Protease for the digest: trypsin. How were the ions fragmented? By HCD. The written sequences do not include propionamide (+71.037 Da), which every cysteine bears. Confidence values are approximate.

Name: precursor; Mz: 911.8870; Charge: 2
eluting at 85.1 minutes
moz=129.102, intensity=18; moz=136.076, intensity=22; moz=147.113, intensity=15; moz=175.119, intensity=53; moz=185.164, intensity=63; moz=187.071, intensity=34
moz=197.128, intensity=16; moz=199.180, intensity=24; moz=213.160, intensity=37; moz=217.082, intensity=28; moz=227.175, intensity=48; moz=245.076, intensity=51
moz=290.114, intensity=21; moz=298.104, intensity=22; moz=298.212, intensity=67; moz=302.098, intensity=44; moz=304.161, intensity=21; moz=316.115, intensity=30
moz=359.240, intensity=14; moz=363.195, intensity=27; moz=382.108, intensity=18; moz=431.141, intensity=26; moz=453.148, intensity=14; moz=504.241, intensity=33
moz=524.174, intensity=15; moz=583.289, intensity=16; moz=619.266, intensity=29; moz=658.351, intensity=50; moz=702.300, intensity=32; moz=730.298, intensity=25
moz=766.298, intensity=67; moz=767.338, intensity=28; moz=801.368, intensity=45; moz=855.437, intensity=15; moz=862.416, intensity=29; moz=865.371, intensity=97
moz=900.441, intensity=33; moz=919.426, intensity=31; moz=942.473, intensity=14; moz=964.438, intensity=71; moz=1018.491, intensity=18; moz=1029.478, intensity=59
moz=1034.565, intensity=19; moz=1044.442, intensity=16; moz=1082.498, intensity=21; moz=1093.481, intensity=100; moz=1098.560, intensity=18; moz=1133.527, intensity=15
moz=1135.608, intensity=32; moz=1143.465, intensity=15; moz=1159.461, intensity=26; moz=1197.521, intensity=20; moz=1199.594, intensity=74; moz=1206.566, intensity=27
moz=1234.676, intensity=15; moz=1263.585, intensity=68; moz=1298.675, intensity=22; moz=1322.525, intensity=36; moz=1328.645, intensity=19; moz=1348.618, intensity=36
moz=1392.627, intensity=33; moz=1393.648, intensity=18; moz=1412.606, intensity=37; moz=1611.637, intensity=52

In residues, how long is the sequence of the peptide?
16 residues.

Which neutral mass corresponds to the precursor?
1821.759 Da [(m/z − 1.00728) × 2].

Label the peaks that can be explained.
175.119 = y1 +R | 304.161 = y2 +E | 504.241 = y4 +AE | 619.266 = y5 +D | 766.298 = y6 +M(ox) | 865.371 = y7 +V | 964.438 = y8 +V | 1093.481 = y9 +E | 1206.566 = y10 +L | 1263.585 = y11 +G | 1392.627 = y12 +E | 245.076 = b2 +DE | 302.098 = b3 +G | 431.141 = b4 +E | 702.300 = y6-CH4SO | 801.368 = y7-CH4SO | 900.441 = y8-CH4SO | 1029.478 = y9-CH4SO | 1199.594 = y11-CH4SO | 217.082 = a2 | 298.104 = internal EGE-H2O | 316.115 = internal EGE

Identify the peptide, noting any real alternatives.
DEGEEGLEVVM(ox)DAEER 0.99

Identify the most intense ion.
That peak, m/z 1093.481, is y9: the last 9 residues (EVVMDAEER), charge 1+.

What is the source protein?
Ribosome recycling factor domain-containing protein (PANT1444_LOCUS6388, A0A7S0EBF2, Phaeocystis antarctica), residues 47 to 62.